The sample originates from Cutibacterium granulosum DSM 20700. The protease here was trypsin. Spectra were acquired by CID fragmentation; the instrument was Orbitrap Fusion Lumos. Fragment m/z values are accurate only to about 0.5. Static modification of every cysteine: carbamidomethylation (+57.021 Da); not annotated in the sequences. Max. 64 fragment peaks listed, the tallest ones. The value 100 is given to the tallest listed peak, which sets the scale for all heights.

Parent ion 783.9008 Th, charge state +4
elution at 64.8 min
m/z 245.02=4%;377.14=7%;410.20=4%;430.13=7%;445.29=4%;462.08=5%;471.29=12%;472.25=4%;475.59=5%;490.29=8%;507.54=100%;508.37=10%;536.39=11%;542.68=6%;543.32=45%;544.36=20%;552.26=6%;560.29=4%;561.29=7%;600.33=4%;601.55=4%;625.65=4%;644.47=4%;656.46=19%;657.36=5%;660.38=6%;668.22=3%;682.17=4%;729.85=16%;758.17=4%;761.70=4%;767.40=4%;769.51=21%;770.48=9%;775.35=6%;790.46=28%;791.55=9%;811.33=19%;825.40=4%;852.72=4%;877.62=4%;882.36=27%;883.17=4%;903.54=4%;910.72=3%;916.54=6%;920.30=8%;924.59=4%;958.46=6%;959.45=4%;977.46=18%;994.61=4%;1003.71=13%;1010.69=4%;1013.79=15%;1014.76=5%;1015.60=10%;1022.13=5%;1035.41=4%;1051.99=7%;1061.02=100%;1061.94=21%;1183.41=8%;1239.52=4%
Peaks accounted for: 507.54 (y9++) | 536.39 (b9++) | 543.32 (y5) | 544.36 (y5 13C) | 560.29 (b4-H2O) | 561.29 (b4-NH3) | 600.33 (b10++) | 656.46 (y6) | 657.36 (y6 13C) | 729.85 (b12++) | 769.51 (y7) | 770.48 (y7 13C) | 790.46 (b6) | 791.55 (b6 13C) | 916.54 (y8) | 1003.71 (b16++) | 1013.79 (y9) | 1014.76 (y9 13C)
Top candidate: YREEIVPALQEEFHYTNPM(ox)LIPGLEK
Reliability: 90%
Formula: C143H218N34O43S | Calculated mass: 3131.5638 Da | Precursor mass error: +3.3 ppm | Share of listed intensity explained: 46% | Backbone bonds with an ion: 10 of 25 | Protein: Large ribosomal subunit protein uL5 (rplE, U1ETN9) | Protein's organism: Cutibacterium granulosum | Measured neutral mass: 3131.574 Da